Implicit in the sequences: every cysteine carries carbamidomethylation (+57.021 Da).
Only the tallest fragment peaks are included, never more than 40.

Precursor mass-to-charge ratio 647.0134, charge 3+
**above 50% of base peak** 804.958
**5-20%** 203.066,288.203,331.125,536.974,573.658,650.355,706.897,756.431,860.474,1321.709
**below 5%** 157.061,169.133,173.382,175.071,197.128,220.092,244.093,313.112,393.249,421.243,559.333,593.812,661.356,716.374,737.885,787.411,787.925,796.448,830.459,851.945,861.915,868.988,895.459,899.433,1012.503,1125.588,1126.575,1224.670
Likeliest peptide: SDQPVIINLEGVDRDLR
Est. probability: 99%
Modified residues: none
Formula: C82H139N25O29
Share of listed intensity explained: 81%
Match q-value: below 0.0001
Protein match: Cell division protein SepF (sepF, A0A0D8FWK0)
Protein positions: 101-117
Organism: Ferrimicrobium acidiphilum
Observed mass: 1938.018 Da
Order taken from the database: S1-D2, N8-D13, R14-D15, L16-R17
Peak assignments: 169.133 PV-CO internal, 175.071 a2, 197.128 PV internal, 203.066 b2, 244.093 DQ internal, 288.203 y2, 313.112 b3-H2O, 331.125 b3, 536.974 y14^3+, 559.333 y4, 593.812 y10^2+, 650.355 y11^2+, 706.897 y12^2+, 756.431 y13^2+, 796.448 y14-NH3^2+, 804.958 y14^2+, 860.474 y15-NH3^2+, 868.988 y15^2+

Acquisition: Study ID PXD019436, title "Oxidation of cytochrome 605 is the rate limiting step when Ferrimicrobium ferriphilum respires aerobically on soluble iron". Sample source (organism): Ferrimicrobium acidiphilum DSM 19497. The study asks which respiratory proteins let the acidophilic actinobacterium Ferrimicrobium acidiphilum oxidise extracellular ferrous iron, combining in situ absorbance kinetics on intact cells with genomic and proteomic analysis. For the proteome, a single cell pellet was digested and fractionated offline into 12 fractions, each analysed by LC-MS/MS. Sample conditions: strain: DSM 19497; material: cells. The proteins had been digested by trypsin. The fragmentation method was HCD, and the measurements were made on Orbitrap Fusion.